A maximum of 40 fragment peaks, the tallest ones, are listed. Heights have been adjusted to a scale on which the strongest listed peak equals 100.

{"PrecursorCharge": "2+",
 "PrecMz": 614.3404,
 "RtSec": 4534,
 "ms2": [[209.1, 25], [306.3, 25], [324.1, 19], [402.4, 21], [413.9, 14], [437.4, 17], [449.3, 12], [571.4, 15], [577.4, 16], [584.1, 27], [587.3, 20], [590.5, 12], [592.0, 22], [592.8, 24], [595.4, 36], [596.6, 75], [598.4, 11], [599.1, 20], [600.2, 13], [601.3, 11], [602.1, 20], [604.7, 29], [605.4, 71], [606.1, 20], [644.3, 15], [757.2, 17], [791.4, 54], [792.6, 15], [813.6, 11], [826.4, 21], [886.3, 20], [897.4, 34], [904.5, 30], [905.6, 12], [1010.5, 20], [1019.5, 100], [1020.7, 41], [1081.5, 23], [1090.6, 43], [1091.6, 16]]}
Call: HADIFIEALAK
How sure: confident, 99%
Also possible: -
Backbone bonds with an ion: 9 of 10
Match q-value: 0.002
Taxon: Saccharomyces cerevisiae
Observed mass: 1226.666 Da
Order taken from the database: I6-E7
Identified fragments: 644.3 = y6; 791.4 = y7; 904.5 = y8; 1019.5 = y9; 1090.6 = y10; 209.1 = b2; 324.1 = b3; 826.4 = b7; 413.9 = b7++; 897.4 = b8; 449.3 = b8++; 1010.5 = b9; 1081.5 = b10; 605.4 = p-H2O++; 792.6 = y7 13C; 905.6 = y8 13C; 1020.7 = y9 13C; 1091.6 = y10 13C

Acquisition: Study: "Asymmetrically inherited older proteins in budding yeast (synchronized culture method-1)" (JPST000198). The analysed material came from Saccharomyces cerevisiae. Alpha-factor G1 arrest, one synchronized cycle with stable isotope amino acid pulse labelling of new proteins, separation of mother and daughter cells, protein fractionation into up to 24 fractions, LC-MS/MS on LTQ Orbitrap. The sample: material: mother cells; treatment: alpha-factor synchronization; time: one cell cycle after G1 release; fraction: fraction 7. Proteolytic enzyme: trypsin. What were the spectra measured on? LTQ Orbitrap. MS2 resolution: low (0.5 m/z tolerance).